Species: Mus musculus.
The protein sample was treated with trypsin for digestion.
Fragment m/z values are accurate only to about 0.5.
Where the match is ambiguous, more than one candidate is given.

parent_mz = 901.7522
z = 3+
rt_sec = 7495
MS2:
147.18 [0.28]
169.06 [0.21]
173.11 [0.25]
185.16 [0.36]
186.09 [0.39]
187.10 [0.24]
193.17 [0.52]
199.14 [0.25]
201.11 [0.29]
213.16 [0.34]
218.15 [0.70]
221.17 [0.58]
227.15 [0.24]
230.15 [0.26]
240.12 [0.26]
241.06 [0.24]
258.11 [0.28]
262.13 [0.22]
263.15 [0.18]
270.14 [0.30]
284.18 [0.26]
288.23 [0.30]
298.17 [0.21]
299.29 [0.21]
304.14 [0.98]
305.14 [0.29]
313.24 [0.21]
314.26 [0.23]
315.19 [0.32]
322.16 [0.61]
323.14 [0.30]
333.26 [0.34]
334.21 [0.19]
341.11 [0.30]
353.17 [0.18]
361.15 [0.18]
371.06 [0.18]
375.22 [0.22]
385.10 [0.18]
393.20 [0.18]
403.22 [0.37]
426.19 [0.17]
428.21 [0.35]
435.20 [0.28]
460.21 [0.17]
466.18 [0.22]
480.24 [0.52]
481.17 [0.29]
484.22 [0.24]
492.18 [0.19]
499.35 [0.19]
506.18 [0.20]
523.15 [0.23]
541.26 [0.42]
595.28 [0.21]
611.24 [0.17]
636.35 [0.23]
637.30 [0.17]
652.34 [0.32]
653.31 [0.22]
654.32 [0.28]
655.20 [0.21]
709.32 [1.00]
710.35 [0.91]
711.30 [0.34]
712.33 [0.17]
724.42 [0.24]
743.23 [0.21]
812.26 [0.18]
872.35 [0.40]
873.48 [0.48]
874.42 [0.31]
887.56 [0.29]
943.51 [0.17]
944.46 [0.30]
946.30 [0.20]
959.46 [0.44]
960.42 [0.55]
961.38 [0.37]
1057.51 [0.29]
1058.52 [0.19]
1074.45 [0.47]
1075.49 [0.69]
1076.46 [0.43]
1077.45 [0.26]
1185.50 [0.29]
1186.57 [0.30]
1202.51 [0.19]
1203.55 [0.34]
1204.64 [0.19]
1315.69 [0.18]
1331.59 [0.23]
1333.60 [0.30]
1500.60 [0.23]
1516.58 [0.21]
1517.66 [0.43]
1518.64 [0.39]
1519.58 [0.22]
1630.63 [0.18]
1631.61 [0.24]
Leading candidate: GYTVGPDASIILGQEQDSYGGDFDAK, probability 0.99
Mods: none
Precursor error: +0.0 ppm
Backbone bonds with an ion: 15 of 25
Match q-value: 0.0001
Source protein: C-reactive protein (Crp, P14847)
Location: 143-168
Protein's organism: Mus musculus
Measured neutral mass: 2702.235 Da
Order not fixed by the main ion series: G1-Y2, V4-L12, G13-Q14
Identified fragments: 147.18 = y1, 218.15 = y2, 333.26 = y3, 480.24 = y4, 595.28 = y5, 298.17 = y5^2+, 652.34 = y6, 709.32 = y7, 872.35 = y8, 959.46 = y9, 1074.45 = y10, 1202.51 = y11, 1331.59 = y12, 1516.58 = y14, 221.17 = b2, 322.16 = b3, 201.11 = y2-17, 1185.50 = y11-17, 304.14 = b3-18, 403.22 = b4-18, 460.21 = b5-18, 943.51 = b10-18, 193.17 = a2, 393.20 = a4, 1057.51 = y10-17 or b11-17